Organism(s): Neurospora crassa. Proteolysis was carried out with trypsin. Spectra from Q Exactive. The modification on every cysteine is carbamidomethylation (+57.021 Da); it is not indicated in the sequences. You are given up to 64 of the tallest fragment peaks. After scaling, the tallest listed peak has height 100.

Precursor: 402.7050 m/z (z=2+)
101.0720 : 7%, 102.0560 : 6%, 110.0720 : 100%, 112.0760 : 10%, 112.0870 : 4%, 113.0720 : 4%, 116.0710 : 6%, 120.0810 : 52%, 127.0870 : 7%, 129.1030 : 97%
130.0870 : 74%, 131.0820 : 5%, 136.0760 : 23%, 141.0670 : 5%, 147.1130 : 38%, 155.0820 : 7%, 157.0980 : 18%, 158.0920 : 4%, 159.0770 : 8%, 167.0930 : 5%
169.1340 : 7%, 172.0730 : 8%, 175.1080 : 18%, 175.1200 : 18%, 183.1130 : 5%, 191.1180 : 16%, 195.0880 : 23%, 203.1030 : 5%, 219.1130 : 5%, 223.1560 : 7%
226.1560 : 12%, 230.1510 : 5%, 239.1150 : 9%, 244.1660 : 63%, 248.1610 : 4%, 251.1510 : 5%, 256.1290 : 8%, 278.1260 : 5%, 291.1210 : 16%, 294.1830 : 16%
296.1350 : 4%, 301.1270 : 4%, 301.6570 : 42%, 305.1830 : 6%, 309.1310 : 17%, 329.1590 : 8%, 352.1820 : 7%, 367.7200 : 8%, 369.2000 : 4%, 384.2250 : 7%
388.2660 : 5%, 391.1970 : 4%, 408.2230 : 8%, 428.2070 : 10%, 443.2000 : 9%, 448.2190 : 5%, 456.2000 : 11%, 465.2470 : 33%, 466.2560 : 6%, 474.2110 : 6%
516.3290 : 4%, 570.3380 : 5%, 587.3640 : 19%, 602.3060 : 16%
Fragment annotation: imm(H) = 110.0720 | imm(F) = 120.0810 | y1-H2O = 129.1030 | y1-NH3 = 130.0870 | y1 = 147.1130 | int. HG-CO = 167.0930 | int. GN = 172.0730 | a2 = 175.1080 | int. HG = 195.0880 | b2 = 203.1030 | int. TH = 239.1150 | int. THG-H2O = 278.1260 | y2 = 294.1830 | int. THG = 296.1350 | y5++ = 301.6570 | int. HGN = 309.1310 | y6++ = 352.1820 | y3-NH3 = 391.1970 | y3 = 408.2230 | y4-NH3 = 448.2190 | int. HGNF = 456.2000 | y4 = 465.2470 | y5 = 602.3060
ID: TTHGNFK
Confidence: almost certain
Mods: none
Chemical formula: C35H53N11O11
Calculated monoisotopic mass: 803.3926 Da
Precursor error: +3.5 ppm
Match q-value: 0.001
Protein match: Glyceraldehyde-3-phosphate dehydrogenase (gpd-1, P54118)
Protein positions: 50-56
Organism: Neurospora crassa
Termini: one end was not made by the enzyme
Order not fixed by the main ion series: none